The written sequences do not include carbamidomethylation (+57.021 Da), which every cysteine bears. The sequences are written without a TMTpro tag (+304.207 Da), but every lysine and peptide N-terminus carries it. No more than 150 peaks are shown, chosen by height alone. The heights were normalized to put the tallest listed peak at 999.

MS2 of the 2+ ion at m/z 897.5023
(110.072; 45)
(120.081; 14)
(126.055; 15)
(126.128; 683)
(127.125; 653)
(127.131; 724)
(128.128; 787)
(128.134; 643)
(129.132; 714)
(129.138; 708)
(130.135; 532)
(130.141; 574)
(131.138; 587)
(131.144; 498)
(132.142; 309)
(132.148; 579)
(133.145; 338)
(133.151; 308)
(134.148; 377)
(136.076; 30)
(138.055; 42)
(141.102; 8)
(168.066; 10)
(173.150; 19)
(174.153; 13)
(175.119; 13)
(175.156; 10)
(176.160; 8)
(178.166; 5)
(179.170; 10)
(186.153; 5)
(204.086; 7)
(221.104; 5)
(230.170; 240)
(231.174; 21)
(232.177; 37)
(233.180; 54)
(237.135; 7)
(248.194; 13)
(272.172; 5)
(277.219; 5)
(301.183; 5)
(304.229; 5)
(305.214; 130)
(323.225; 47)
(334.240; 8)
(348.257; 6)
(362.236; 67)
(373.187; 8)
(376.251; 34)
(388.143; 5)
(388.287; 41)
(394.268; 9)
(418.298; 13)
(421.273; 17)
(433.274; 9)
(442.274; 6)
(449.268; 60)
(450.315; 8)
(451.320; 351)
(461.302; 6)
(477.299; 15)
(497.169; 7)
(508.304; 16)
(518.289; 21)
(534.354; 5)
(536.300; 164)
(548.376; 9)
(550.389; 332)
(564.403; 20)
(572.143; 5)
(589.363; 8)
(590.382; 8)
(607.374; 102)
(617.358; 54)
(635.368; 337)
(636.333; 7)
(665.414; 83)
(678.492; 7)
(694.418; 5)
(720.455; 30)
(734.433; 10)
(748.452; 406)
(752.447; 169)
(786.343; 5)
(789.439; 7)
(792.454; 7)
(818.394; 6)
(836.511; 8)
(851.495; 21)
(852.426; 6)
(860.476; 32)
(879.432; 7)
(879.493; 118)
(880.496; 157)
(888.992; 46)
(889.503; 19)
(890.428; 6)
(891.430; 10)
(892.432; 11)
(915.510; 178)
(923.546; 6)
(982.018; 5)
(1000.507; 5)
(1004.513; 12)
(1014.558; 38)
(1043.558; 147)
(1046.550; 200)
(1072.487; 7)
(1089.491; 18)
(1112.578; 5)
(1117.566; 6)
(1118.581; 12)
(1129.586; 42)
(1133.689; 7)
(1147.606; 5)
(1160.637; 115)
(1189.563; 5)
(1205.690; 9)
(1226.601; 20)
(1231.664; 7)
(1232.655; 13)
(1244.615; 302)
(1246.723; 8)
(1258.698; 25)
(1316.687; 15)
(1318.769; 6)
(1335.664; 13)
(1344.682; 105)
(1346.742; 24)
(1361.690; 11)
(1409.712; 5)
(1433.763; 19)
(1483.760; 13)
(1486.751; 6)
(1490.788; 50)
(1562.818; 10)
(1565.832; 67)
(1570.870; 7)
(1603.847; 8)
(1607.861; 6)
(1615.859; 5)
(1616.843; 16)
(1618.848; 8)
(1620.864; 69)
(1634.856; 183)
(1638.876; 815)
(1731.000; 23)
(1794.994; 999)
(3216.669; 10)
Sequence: GSSVIMYSDVK
Match confidence: almost certain
Could also be: none found
PTMs: only the fixed ones | Molecular formula: C67[13C]14H134N14[15N]4O24S | Calculated mass: 1792.9890 Da | Mass error: +0.6 ppm | Backbone bonds with an ion: 10 of 10 | Protein: sphinganine-1-phosphate aldolase (LOC103062874, A0A9F2R0T2) | Protein positions: 154-164 | Observed mass: 1792.990 Da | Stretches of unproven order: none
Ions assigned:
mz,ion
126.128,reporter ion
127.125,reporter ion
127.131,reporter ion
128.128,reporter ion
128.134,reporter ion
129.132,reporter ion
129.138,reporter ion
130.135,reporter ion
130.141,reporter ion
131.138,reporter ion
131.144,reporter ion
132.142,reporter ion
132.148,reporter ion
133.145,reporter ion
133.151,reporter ion
134.148,reporter ion
136.076,imm Y
305.214,whole tag
334.240,a1
362.236,b1
421.273,a2
449.268,b2
451.320,y1
497.169,int. MYSD
508.304,a3
518.289,b3-H2O
536.300,b3
550.389,y2
607.374,a4
617.358,b4-H2O
635.368,b4
665.414,y3
720.455,a5
734.433,y4-H2O
748.452,b5
752.447,y4
851.495,a6
879.493,b6
888.992,p-NH3²⁺
915.510,y5
1046.550,y6
1129.586,b8
1226.601,b9-H2O
1244.615,b9
1258.698,y8

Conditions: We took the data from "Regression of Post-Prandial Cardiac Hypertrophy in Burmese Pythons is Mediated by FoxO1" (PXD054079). The sample under study is from Python bivittatus. Experimental condition: material: heart ventricle tissue; mixed: pooled feeding timepoints (TMT multiplex). The peptides result from digestion with trypsin. MS/MS acquired on Q Exactive HF-X. Fragment m/z values are singly charged equivalents where a charge could be assigned, and as recorded otherwise.